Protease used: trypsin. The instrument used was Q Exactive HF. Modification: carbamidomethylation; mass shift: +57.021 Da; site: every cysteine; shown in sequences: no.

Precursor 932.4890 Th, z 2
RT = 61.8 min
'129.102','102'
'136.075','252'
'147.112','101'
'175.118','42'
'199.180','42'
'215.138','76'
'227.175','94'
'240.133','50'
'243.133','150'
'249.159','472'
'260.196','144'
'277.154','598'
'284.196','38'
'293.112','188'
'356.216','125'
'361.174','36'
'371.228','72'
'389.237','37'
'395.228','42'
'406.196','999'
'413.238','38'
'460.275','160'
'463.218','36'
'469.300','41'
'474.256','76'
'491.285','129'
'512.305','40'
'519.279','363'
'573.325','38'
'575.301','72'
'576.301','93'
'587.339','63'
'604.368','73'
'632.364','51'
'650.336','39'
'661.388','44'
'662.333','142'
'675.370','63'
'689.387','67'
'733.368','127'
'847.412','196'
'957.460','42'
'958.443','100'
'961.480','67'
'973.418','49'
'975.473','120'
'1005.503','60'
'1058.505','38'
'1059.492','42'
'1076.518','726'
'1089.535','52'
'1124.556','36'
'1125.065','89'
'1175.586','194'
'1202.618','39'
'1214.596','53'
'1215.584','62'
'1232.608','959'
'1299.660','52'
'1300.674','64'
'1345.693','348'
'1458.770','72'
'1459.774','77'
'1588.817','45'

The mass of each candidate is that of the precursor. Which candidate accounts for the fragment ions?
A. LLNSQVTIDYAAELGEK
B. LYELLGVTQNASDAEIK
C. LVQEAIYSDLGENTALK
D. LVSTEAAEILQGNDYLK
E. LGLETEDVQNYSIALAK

B. Matched b and y ions stand at 4 for A, 19 for B, 4 for C, 2 for D and 3 for E.

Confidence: 0.99
What each peak is: y1 147.11, y2 260.20, y3 389.24, y4 460.28, y5 575.30, y6 662.33, y7 733.37, y8 847.41, y9 975.47, y10 1076.52, y11 1175.59, y12 1232.61, y13 1345.69, y14 1458.77, b2 277.15, b3 406.20, b4 519.28, b5 632.36, b6 689.39, y1-H2O 129.10, y3-H2O 371.23, y9-H2O 957.46, y9-NH3 958.44, y10-H2O 1058.51, y10-NH3 1059.49, y12-H2O 1214.60, y12-NH3 1215.58, a2 249.16, a4 491.29, a5 604.37, a6 661.39, int. LL-CO 199.18, int. EL-CO 215.14, int. LL 227.18, int. EL 243.13, int. LLG 284.20, int. YE 293.11, int. ELL 356.22, int. ELLG 413.24, immonium Y 136.08, y14 isotope 1459.77